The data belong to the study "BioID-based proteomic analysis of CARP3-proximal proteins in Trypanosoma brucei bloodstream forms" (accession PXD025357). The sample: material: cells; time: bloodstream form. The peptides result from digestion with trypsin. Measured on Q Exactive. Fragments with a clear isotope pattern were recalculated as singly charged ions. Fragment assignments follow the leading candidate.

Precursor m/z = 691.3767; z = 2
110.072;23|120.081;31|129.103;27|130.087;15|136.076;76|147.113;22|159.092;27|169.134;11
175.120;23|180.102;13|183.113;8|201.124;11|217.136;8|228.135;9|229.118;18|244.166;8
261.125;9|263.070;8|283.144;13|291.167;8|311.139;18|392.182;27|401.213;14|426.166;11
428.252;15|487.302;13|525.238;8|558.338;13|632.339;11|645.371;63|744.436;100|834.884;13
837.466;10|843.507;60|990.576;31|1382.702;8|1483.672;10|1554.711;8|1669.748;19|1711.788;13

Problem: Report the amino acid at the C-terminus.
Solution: Arginine, written R.

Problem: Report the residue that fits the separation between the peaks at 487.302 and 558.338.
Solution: For a gap of 71.036, the match is alanine (A), with residue mass 71.037.

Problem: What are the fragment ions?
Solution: y1 = 175.120, y5 = 487.302, y6 = 558.338, y7 = 645.371, y8 = 744.436, y9 = 843.507, y10 = 990.576, b2 = 229.118, b3 = 392.182, a2 = 201.124, YF-CO internal = 283.144, YF internal = 311.139, DYF internal = 426.166, DYFV internal = 525.238, F immonium = 120.081, Y immonium = 136.076

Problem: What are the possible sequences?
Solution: LDYFVVSAALAGR
Conf.: 99%

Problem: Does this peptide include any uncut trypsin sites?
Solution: Zero missed sites.

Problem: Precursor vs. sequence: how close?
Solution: Calculated m/z: 691.3774; error: -0.9 ppm.

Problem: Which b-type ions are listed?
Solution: b2 and b3.